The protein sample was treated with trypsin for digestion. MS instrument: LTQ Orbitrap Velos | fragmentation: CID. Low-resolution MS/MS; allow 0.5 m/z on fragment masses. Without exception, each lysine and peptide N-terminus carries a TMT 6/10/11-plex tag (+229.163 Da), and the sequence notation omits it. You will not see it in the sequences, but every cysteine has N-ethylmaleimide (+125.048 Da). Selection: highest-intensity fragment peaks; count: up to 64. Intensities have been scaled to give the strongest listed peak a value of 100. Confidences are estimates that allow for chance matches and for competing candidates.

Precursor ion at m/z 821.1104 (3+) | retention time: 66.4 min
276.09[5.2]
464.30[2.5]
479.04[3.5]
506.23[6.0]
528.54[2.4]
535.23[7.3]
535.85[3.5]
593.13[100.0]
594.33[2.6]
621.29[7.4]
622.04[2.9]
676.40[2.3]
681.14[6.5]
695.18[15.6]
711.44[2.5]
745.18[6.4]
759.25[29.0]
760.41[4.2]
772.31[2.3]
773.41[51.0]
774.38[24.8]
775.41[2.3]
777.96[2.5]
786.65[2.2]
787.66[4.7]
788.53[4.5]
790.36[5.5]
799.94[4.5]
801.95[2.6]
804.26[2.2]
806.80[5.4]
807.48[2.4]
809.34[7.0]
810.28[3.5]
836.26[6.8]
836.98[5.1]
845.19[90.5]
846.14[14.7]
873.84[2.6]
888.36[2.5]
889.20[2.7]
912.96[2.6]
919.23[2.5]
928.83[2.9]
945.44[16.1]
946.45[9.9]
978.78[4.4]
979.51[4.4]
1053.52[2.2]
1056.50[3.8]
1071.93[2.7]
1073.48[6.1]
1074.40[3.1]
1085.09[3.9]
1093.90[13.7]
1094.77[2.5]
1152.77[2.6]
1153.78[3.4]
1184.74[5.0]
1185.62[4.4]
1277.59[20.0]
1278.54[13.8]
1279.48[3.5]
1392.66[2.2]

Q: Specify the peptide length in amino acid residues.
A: Residues: 21.

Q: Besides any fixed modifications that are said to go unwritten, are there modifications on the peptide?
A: No, there is none to report.

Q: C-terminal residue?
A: R, arginine.

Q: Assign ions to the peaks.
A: 276.09 -> y2 | 506.23 -> y4 | 676.40 -> y6 | 773.41 -> y7 | 888.36 -> y8 | 945.44 -> y9 | 1073.48 -> y10 | 1277.59 -> y12 | 1392.66 -> y13 | 1184.74 -> b9 | 593.13 -> b9 2+ | 695.18 -> b11 2+ | 759.25 -> b12 2+ | 787.66 -> b13 2+ | 845.19 -> b14 2+ | 1093.90 -> b19 2+ | 1056.50 -> y10-NH3 | 774.38 -> y7 M+1 | 946.45 -> y9 M+1 | 1074.40 -> y10 M+1 | 1185.62 -> b9 M+1 | 1278.54 -> y12 M+1

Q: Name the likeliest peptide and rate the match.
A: RPVGGFLLDGFQGDPAVTETR
Est. probability: 99%
Alternative assignments: nothing close

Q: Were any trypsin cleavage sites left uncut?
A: No missed sites.